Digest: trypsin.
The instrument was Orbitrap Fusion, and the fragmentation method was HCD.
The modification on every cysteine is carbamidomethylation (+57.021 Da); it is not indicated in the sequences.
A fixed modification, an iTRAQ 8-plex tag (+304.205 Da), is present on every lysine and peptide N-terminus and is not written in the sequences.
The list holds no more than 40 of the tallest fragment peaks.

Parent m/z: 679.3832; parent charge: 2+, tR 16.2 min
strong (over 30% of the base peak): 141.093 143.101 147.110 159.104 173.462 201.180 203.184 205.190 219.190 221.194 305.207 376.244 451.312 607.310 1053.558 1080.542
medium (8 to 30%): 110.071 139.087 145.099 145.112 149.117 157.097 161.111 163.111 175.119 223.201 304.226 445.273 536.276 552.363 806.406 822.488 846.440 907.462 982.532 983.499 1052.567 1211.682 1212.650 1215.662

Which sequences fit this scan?
ACAAQTK
Probability correct: 98%
Alternative assignments: nothing close

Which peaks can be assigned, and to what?
451.312 → y1
552.363 → y2
822.488 → y5
982.532 → y6
376.244 → b1
536.276 → b2
607.310 → b3
806.406 → b5
907.462 → b6
305.207 → intact tag